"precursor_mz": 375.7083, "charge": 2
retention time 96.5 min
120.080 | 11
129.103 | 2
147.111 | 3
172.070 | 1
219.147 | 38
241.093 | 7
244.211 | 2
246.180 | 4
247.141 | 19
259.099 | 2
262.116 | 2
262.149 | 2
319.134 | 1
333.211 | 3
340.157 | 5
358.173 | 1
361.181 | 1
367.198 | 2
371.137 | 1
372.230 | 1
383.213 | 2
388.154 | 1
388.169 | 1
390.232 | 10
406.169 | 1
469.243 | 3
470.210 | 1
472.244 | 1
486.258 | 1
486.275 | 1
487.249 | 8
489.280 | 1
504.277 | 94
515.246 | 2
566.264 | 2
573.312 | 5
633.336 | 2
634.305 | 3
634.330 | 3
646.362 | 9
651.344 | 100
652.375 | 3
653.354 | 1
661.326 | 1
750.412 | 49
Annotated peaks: y1 +K = 147.111, y2 +V = 246.180, y3 +S = 333.211, y4 +G = 390.232, y5 +N = 504.277, y6 +F = 651.344, b2 +VF = 247.141, b3 +N = 361.181, y4-18 = 372.230, y5-18 = 486.275, y5-17 = 487.249, y6-18 = 633.336, y6-17 = 634.330, a2 = 219.147, precursor-17^2 = 367.198, precursor = 750.412, internal NG = 172.070, internal NGS-18 = 241.093, internal NGS = 259.099, internal FN = 262.116, internal FNGS = 406.169, F immonium = 120.080
Leading candidate: VFNGSVK
ID confidence: 0.99
PTMs: none
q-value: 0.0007
Species: Helicobacter pylori

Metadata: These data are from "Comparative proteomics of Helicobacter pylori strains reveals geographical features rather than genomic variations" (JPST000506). Experimental condition: organism: Helicobacter pylori. Digested with trypsin.